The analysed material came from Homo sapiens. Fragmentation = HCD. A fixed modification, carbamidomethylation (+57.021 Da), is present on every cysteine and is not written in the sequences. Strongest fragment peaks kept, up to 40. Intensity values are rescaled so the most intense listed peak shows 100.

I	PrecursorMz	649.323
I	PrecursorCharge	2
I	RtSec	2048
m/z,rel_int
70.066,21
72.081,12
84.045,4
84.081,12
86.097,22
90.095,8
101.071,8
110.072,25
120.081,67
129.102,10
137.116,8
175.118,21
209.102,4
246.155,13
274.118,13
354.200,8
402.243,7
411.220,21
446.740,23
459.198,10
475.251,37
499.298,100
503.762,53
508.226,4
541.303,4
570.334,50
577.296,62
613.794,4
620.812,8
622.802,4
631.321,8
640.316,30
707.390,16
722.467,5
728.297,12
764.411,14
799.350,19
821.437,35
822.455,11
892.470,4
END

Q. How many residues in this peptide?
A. 15 residues long.

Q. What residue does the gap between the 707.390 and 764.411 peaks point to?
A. The gap is 57.021, which matches glycine (G), residue mass 57.021.

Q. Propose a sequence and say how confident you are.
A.
1) GSFGGAGGHAPGVAR (prob. 99%)

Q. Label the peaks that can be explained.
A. 175.12 y1, 246.16 y2, 402.24 y4, 499.30 y5, 570.33 y6, 707.39 y7, 354.20 y7 2+, 764.41 y8, 821.44 y9, 411.22 y9 2+, 892.47 y10, 446.74 y10 2+, 475.25 y11 2+, 503.76 y12 2+, 577.30 y13 2+, 620.81 y14 2+, 799.35 b10, 274.12 b3-H2O, 459.20 b6-H2O, 640.32 precursor-H2O 2+, 209.10 HA internal, 70.07 imm. P, 72.08 imm. V, 110.07 imm. H, 120.08 imm. F

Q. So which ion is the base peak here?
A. The peak at m/z 499.298 comes from y5, that is, the last 5 residues (PGVAR), charge 1+.

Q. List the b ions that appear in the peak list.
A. b10.